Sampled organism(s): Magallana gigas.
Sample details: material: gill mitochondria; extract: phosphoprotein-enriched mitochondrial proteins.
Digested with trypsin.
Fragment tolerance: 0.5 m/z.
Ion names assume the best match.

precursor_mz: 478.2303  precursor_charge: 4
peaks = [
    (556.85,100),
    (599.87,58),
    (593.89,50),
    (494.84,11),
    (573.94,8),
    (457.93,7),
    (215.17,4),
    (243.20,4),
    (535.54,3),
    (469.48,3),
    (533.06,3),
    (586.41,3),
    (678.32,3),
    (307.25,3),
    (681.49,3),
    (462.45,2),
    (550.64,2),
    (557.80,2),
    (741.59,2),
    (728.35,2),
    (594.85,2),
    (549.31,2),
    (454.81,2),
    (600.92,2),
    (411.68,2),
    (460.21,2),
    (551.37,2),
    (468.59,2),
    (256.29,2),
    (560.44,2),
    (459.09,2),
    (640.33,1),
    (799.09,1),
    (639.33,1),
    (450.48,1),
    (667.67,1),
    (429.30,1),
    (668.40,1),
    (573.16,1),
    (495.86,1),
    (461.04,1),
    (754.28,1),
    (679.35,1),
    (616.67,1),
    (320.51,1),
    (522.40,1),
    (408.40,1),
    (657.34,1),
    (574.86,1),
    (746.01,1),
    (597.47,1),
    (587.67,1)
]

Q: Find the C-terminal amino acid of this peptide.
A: Residue: lysine (K).

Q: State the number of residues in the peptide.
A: Peptide length = 15 residues.

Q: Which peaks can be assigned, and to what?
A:
ion	m/z
y(2)	307.25
y(5)	678.32
y(7)(2+)	457.93
y(9)(2+)	586.41
y(11)(2+)	741.59
y(11)(3+)	494.84
y(12)(3+)	533.06
y(13)(3+)	556.85
y(14)(3+)	599.87
b(2)	243.20
b(11)(2+)	681.49
y(14)-18(3+)	593.89
y(5)+i	679.35

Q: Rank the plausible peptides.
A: IEADFYKEVHELEC[Carbamidomethyl]K
Est. probability: 0.99

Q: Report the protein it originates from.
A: Nucleosome assembly protein 1-like 4 (CGI_10003086, K1QKW8), residues 122 to 136; number of other genes with the same peptide: 2.

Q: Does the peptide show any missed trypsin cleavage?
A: Missed sites: 1, after K7.

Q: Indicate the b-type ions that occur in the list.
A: b2 and b11.

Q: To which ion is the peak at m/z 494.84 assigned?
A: At m/z 494.84: y(11)(3+), corresponding to the last 11 residues (FYKEVHELECK), charge 3+.